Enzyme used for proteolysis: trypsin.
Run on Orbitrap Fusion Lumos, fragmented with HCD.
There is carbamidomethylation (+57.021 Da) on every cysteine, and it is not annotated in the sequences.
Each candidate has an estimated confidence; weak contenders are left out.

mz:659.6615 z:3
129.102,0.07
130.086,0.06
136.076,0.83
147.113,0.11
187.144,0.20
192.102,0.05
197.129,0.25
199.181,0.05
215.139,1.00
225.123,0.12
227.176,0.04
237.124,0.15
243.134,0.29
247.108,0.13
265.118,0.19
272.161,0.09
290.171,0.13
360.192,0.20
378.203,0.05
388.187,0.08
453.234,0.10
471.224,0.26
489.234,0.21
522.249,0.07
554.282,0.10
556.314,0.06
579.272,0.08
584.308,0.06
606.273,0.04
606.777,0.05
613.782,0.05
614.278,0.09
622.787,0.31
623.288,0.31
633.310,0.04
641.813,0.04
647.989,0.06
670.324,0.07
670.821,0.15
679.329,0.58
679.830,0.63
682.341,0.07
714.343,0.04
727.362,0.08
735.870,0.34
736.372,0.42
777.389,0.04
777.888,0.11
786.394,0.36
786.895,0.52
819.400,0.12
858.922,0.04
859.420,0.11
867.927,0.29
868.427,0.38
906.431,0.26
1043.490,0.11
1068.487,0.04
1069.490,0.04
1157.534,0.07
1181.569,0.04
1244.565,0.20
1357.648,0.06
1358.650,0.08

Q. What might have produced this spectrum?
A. ELYTIISNHSHQTYE[Methyl]K (prob. 0.90)

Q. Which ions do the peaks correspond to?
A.
mz,ion
129.102,y1-H2O
130.086,y1-NH3
136.076,immonium Y
147.113,y1
199.181,int. II-CO
215.139,a2
225.123,b2-H2O
227.176,int. II
237.124,int. YT-CO
243.134,b2
247.108,int. YT-H2O
265.118,int. YT
272.161,y2-H2O
290.171,y2
378.203,a3
388.187,b3-H2O
453.234,y3
489.234,b4-H2O
522.249,y8++
554.282,y4
579.272,y9++
613.782,y10-H2O++
614.278,y10-NH3++
622.787,y10++
623.288,y10++ isotope
670.324,y11-H2O++
670.821,y11-NH3++
679.329,y11++
679.830,y11++ isotope
682.341,y5
727.362,y12-NH3++
735.870,y12++
736.372,y12++ isotope
777.389,y13-H2O++
777.888,y13-NH3++
786.394,y13++
786.895,y13++ isotope
819.400,y6
858.922,y14-H2O++
859.420,y14-NH3++
867.927,y14++
868.427,y14++ isotope
906.431,y7
1043.490,y8
1157.534,y9
1244.565,y10
1357.648,y11
1358.650,y11 isotope

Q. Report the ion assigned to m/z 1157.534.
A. m/z 1157.534, ion y9, the last 9 residues (NHSHQTYEK), charge 1+.